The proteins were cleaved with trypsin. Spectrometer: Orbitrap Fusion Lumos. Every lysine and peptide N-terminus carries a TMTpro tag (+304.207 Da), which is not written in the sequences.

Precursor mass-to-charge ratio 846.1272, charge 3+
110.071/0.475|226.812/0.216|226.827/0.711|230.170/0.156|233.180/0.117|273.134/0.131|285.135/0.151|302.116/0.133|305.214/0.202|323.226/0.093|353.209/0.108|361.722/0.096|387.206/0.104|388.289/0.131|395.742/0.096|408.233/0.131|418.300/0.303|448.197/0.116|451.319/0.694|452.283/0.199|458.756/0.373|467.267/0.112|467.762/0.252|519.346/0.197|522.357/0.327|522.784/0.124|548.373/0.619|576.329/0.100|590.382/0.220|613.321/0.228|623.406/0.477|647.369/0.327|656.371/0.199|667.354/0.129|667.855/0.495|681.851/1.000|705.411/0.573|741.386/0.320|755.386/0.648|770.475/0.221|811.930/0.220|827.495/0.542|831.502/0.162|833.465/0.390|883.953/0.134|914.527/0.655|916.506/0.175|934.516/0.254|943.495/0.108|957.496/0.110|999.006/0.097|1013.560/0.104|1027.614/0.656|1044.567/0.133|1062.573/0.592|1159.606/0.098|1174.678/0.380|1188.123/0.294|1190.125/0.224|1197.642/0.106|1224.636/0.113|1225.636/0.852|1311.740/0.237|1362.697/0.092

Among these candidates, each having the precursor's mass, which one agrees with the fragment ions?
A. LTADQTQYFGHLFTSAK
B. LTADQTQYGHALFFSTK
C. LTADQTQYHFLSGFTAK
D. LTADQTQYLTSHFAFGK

Candidate C.

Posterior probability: 99%
Peak assignments:
110.071: imm(H)
285.135: internal HF
305.214: whole tag
418.300: b1
448.197: internal YHF
451.319: y1
519.346: b2
522.357: y2
590.382: b3
623.406: y3
647.369: y9-H2O++
656.371: y9++
681.851: b9++
705.411: b4
755.386: b10++
770.475: y4
811.930: b11++
827.495: y5
833.465: b5
883.953: b13++
914.527: y6
916.506: b6-H2O
934.516: b6
957.496: b14++
999.006: b15-H2O++
1027.614: y7
1044.567: b7-H2O
1062.573: b7
1174.678: y8
1197.642: a8
1225.636: b8
1311.740: y9
1362.697: b9